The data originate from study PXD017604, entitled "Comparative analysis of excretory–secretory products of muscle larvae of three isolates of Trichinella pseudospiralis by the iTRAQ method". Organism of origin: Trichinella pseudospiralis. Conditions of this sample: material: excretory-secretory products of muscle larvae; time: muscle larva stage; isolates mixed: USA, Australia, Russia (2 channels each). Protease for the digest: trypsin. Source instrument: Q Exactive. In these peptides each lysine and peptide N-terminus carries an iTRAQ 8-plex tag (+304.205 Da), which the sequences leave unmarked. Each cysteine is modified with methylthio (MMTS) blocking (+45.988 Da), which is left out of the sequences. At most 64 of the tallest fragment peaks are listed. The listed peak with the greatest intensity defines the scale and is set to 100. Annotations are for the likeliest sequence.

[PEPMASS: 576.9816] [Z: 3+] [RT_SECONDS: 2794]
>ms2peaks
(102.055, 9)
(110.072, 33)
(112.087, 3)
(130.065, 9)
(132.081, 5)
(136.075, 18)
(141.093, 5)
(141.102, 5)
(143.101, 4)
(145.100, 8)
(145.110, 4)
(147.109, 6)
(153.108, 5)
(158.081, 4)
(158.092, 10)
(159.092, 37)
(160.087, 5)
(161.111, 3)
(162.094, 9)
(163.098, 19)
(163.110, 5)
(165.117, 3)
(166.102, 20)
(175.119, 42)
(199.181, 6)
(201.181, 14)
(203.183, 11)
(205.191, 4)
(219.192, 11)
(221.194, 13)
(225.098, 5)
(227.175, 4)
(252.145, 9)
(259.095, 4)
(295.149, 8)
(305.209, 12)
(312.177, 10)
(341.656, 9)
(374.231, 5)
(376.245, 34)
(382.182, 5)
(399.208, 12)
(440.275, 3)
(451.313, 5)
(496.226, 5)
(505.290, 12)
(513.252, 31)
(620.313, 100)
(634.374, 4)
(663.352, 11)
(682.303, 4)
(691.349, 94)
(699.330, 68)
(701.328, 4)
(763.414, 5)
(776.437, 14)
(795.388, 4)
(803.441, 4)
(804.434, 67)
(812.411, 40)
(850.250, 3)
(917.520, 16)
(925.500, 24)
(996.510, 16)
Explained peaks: y1 (175.119); y2 (312.177); y3 (399.208); y4 (513.252); y5 (699.330); y6 (812.411); y7 (925.500); b1 (376.245); b2 (505.290); b3 (620.313); b4 (691.349); b5 (804.434); b6 (917.520); y1-NH3 (158.092); y2-NH3 (295.149); y3-NH3 (382.182); y4-NH3 (496.226); y5-NH3 (682.303); y5-NH3++ (341.656); y6-NH3 (795.388); a5 (776.437); int(LL-CO) (199.181); int(SH) (225.098); int(LL) (227.175); immonium E (102.055); immonium H (110.072); immonium R-NH3 (112.087); immonium W (159.092); tag ion (305.209)
Peptide: AEDALLLWNSHR
Certainty: 0.99
Also possible: -
Modifications: only the fixed ones
Calculated mass: 1727.9262 Da
Mass error: -1.8 ppm
Intensity explained: 73%
Neutral mass: 1727.923 Da